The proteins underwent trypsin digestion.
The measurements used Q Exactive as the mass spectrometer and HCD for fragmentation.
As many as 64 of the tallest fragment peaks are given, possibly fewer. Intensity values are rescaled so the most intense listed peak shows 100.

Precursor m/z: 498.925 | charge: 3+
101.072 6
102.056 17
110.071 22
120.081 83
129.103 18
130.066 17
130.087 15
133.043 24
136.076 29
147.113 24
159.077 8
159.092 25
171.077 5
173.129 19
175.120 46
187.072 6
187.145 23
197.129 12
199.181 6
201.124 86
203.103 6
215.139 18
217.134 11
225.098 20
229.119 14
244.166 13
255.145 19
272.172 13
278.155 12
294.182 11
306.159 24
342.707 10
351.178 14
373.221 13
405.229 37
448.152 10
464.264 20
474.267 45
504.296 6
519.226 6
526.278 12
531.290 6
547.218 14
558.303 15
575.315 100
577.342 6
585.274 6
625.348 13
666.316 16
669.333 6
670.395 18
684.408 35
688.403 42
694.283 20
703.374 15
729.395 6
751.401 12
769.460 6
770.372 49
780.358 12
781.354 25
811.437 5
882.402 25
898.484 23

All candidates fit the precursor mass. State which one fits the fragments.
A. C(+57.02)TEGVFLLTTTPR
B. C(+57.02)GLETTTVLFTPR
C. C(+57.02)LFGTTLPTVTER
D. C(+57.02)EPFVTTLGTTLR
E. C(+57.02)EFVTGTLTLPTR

Answer: A
b and y ions matched: 9 for A, 3 for B, 1 for C, 1 for D and 4 for E.

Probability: 99%
Peak assignments:
* 175.120 = y1
* 272.172 = y2
* 373.221 = y3
* 474.267 = y4
* 575.315 = y5
* 688.403 = y6
* 448.152 = b4
* 547.218 = b5
* 694.283 = b6
* 255.145 = y2-NH3
* 670.395 = y6-H2O
* 133.043 = a1
* 519.226 = a5
* 102.056 = Imm-E
* 120.081 = Imm-F